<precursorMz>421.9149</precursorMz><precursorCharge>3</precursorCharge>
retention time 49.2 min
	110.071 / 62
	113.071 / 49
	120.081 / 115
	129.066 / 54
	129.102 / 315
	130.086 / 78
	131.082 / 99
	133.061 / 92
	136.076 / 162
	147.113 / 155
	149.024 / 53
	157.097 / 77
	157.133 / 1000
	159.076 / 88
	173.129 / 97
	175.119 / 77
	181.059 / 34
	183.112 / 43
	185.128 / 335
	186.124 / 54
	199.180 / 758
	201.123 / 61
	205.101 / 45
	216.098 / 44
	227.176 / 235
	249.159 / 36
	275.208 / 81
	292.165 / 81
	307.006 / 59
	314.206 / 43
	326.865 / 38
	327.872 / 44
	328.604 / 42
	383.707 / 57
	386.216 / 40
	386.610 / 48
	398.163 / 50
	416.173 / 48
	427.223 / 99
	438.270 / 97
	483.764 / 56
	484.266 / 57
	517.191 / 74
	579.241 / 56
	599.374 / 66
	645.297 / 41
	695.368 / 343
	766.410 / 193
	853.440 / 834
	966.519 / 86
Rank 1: AIIISAGAEYKK (very high)
Calculated monoisotopic mass: 1262.7234 Da | Precursor error: -0.4 ppm | Matched intensity: 81% | Backbone bonds with an ion: 8 of 11 | Source protein: Thioredoxin reductase (BATR1942_15300, A0ABM5M1P7) | Species: Bacillus atrophaeus | Observed mass: 1262.723 Da | Order not fixed by the main ion series: A1-I2, G7-E9
Peak annotations:
m/z 129.07: int AG
m/z 129.10: y1-H2O
m/z 130.09: y1-NH3
m/z 131.08: int SA-CO
m/z 136.08: Imm-Y
m/z 147.11: y1
m/z 157.13: a2
m/z 159.08: int SA
m/z 173.13: int IS-CO
m/z 183.11: int IS-H2O
m/z 185.13: b2
m/z 199.18: int II-CO
m/z 201.12: int IS
m/z 216.10: int SAG
m/z 227.18: int II
m/z 275.21: y2
m/z 292.17: int YK
m/z 314.21: int IIS
m/z 383.71: y7++
m/z 427.22: y8++
m/z 438.27: y3
m/z 483.76: y9++
m/z 484.27: y9++ iso1
m/z 695.37: y6
m/z 766.41: y7
m/z 853.44: y8
m/z 966.52: y9

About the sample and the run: This one is from Bacillus atrophaeus ATCC 9372. Spore proteins briefly migrated on SDS-PAGE, excised as a single band, trypsin digested, and analysed by LC-MS/MS on a Q Exactive HF. The sample: strain: ATCC 9372; material: spores; extract: SDS-PAGE single band, trypsin digest. Digestion protease: trypsin. Instrument | Q Exactive HF.